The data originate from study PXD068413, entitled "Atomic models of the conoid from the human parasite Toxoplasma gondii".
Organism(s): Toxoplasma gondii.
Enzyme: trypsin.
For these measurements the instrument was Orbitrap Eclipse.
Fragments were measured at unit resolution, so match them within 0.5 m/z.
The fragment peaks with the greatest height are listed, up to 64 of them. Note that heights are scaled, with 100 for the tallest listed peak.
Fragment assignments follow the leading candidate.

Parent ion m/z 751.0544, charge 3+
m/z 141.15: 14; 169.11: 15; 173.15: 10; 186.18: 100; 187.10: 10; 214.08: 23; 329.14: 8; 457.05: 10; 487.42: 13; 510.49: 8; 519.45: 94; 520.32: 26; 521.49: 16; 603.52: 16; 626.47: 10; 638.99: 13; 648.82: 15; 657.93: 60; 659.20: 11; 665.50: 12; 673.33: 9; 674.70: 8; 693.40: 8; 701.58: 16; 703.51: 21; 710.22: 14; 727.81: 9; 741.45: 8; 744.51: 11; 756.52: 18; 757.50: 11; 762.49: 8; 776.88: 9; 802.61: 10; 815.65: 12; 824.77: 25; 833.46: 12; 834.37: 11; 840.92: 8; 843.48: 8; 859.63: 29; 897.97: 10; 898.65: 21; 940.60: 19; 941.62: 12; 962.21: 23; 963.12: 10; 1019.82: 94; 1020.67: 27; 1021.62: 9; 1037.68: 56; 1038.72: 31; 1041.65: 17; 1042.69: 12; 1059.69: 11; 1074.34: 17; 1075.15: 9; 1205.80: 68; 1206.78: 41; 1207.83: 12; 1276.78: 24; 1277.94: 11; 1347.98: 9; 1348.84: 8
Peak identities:
ion	m/z
y4	487.42
y7 +PAT	756.52
y8 +S	843.48
y9 +P	940.60
y10 +P	1037.68
y10++	519.45
y12 +PA	1205.80
y12++	603.52
y13 +A	1276.78
y13++	638.99
y15++ +AA	710.22
y17++ +TQ	824.77
y18++ +F	897.97
y20++ +GA	962.21
y21++ +D	1019.82
b2 +NV	214.08
b3 +D	329.14
b8	833.46
y14-H2O++	665.50
y17-H2O++	815.65
a2	186.18
y7 iso1	757.50
y9 iso1	941.62
y10 iso1	1038.72
y12 iso1	1206.78
y13 iso1	1277.94
Interpretation: NVDGAFTQAAAPAPPSPATPSRK
P(correct): 99%
Molecular formula: C98H155N29O32; Calculated mass: 2250.1393 Da; Share of listed intensity explained: 59%; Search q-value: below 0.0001; Order not fixed by the main ion series: N1-V2, G4-A5, T7-Q8, P12-A13, P17-T19, P20-K23